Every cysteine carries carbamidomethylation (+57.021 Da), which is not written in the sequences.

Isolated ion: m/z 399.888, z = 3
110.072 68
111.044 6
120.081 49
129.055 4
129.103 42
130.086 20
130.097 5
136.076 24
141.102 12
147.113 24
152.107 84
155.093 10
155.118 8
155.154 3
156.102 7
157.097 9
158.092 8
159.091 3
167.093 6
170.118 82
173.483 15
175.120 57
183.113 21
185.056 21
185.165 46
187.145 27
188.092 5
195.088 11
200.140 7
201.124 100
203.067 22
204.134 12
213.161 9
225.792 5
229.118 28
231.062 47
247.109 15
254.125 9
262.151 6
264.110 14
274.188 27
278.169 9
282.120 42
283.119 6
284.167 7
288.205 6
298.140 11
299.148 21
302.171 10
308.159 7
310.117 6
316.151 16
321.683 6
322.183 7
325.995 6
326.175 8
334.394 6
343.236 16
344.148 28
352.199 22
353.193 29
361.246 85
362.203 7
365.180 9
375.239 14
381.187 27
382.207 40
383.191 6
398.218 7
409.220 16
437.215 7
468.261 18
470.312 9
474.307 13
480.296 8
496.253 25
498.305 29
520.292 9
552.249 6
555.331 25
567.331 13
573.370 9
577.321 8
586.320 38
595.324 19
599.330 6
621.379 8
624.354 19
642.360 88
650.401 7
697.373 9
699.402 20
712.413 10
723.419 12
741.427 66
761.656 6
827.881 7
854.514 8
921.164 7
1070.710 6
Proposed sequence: IDDIVSGHK(hib)K
Confidence in the match: 90%
Other candidates: none found
Mods: hydroxyisobutyrylation on K9 | Elemental formula: C52H88N14O18 | Calculated mass: 1196.6401 Da | Matched intensity: 42% | Protein: T-complex protein 1 subunit gamma (Cct3, P80318) | Position in protein: 519-528 | Residues the ladder does not order: I1-D2
Matched peaks:
| m/z | ion |
|---|---|
| 110.072 | imm. H |
| 129.103 | y1-H2O |
| 130.086 | y1-NH3 |
| 147.113 | y1 |
| 201.124 | a2 |
| 229.118 | b2 |
| 264.110 | internal SGH-H2O |
| 278.169 | y4^2+ |
| 282.120 | internal SGH |
| 316.151 | a3 |
| 321.683 | y5^2+ |
| 343.236 | y2-H2O |
| 344.148 | b3 |
| 361.246 | y2 |
| 381.187 | internal VSGH |
| 409.220 | internal GHK(hib) |
| 480.296 | y3-H2O |
| 496.253 | internal SGHK(hib) |
| 498.305 | y3 |
| 555.331 | y4 |
| 599.330 | prec^2+ |
| 624.354 | y5-H2O |
| 642.360 | y5 |
| 723.419 | y6-H2O |
| 741.427 | y6 |
| 854.514 | y7 |

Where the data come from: Organism: Mus musculus. The digestion used trypsin. Instrument used: Q Exactive Plus. Fragmentation used: HCD.